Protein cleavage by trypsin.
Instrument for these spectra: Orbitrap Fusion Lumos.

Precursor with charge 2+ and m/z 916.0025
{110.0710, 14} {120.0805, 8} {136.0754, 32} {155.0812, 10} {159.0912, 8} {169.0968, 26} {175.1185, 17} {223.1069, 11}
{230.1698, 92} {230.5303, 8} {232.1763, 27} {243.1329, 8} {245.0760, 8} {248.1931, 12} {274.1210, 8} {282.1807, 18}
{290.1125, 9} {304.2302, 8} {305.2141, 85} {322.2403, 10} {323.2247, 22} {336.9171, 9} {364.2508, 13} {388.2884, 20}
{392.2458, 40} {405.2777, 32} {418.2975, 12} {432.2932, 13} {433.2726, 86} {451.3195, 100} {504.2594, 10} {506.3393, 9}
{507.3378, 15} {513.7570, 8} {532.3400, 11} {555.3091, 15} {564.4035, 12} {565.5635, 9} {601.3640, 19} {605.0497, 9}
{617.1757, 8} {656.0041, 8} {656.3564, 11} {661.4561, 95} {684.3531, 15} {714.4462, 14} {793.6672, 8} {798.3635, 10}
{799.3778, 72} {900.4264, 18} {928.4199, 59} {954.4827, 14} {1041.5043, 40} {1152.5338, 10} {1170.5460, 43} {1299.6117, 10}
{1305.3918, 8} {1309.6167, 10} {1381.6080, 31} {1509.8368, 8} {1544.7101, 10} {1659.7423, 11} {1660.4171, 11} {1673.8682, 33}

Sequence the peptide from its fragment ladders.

At charge 2+, a precursor m/z of 916.0025 gives a neutral mass of 1829.990 Da.

y ladder (C-terminus first), start = water + proton (19.018):
y1 451.3195: +432.3017 = K(+304.21)
y2 564.4035: +113.0840 = L/I
y3 661.4561: +97.0526 = P
Remaining mass between the last y ion and MH+: 1169.54 = an open gap

b series | from N-terminus | start H+ (1.007):
b1 392.2458: +391.2385 = S with the terminal +304.21
b2 555.3091: +163.0633 = Y
b3 684.3531: +129.0440 = E
b4 799.3778: +115.0247 = D
b5 928.4199: +129.0421 = E
b6 1041.5043: +113.0844 = L/I
b7 1170.5460: +129.0417 = E
From the last b ion to the whole peptide (MH+, less water): 642.44 = an open gap

The spectrum is assigned to (tmtpro)-SYEDELEPLK(tmtpro), calculated mass 1829.991 Da. The masses do not tell L from I, so that choice is not read from the ladders.

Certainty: near certain, 99%
Matched peaks:
- 451.32: y1
- 661.46: y3
- 305.21: tag ion
- 799.38: b4
- 928.42: b5
- 1170.55: b7
- 1041.50: b6
- 392.25: b1
- 136.08: immonium Y
- 900.43: a5
- 555.31: b2
- 684.35: b3
- 364.25: a1
- 564.40: y2
- 656.36: a3
- 1152.53: b7-H2O